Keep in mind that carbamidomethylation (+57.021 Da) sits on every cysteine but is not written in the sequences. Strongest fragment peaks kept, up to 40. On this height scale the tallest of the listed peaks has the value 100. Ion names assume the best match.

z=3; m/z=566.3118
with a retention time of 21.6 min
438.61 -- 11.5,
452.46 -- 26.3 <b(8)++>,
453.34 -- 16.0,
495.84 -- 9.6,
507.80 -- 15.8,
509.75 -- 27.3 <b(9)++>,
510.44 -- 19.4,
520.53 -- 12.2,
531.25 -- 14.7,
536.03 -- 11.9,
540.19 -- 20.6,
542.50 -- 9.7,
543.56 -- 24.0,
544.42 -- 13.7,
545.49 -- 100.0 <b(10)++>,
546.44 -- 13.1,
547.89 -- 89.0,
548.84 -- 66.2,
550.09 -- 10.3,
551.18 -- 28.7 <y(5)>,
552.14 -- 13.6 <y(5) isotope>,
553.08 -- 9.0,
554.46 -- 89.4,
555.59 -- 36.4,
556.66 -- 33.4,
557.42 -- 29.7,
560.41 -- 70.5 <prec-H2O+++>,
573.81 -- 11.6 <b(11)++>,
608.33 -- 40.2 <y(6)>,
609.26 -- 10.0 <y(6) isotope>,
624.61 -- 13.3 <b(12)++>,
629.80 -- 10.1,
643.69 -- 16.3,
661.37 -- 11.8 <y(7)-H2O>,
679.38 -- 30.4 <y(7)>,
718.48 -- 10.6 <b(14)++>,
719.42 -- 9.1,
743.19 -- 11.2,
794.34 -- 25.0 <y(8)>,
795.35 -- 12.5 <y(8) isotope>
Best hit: SKKYVLALDAGTTSSR (confidence 99%)
Formula: C73H125N21O25
Monoisotopic mass: 1695.9155 Da
Bonds covered: 6 of 15
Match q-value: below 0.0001
Protein: Glycerol kinase (glpK, A0AAC9W3D5)
Protein's organism: Eubacterium limosum
Order taken from the database: S1-L8, T13-S14, S15-R16

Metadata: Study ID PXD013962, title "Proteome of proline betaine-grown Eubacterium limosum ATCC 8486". Source species: Eubacterium limosum. Peptides were produced with trypsin as the protease. These spectra were measured on Orbitrap Fusion. Fragments were measured at unit resolution, so match them within 0.5 m/z.